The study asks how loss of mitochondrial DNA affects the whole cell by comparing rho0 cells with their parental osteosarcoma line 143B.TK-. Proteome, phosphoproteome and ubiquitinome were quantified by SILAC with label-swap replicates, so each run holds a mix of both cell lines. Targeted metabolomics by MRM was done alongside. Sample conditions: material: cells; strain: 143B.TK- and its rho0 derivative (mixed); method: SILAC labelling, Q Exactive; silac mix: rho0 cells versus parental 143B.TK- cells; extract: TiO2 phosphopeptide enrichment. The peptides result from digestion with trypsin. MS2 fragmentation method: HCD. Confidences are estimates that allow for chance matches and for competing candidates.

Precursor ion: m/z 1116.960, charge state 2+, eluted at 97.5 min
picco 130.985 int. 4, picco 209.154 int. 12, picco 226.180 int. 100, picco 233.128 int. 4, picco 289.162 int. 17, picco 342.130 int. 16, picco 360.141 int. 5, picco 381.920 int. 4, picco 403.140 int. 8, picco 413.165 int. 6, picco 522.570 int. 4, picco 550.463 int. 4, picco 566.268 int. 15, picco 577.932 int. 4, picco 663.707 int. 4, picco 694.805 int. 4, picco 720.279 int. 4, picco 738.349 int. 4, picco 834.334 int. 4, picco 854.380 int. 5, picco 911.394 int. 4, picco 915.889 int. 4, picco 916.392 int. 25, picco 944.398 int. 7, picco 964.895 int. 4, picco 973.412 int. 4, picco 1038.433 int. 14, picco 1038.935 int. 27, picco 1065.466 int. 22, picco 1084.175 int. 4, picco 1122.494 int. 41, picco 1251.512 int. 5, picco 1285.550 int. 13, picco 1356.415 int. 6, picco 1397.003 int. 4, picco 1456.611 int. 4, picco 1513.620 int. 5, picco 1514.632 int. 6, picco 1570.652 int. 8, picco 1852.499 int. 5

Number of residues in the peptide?
Residues: 25.

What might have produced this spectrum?
(carb)-NMGGPYGGGNYGPGGSGGSGGYGGR - 99%

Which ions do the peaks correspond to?
289.162,y(3)
403.140,b(4)
566.268,y(6)
720.279,b(7)
834.334,b(9)
854.380,y(10)
911.394,y(11)
915.889,y(21)(2+)
944.398,y(22)(2+)
1038.433,y(24)(2+)
1038.935,y(24)(2+) 13C
1065.466,y(13)
1122.494,y(14)
1285.550,y(15)
1456.611,y(17)
1513.620,y(18)
1514.632,y(18) 13C
1570.652,y(19)

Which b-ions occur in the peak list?
b4, b7 and b9.

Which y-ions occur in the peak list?
y3, y6, y10, y11, y13, y14, y15, y17, y18, y19, y21, y22 and y24.

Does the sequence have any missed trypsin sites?
It has none.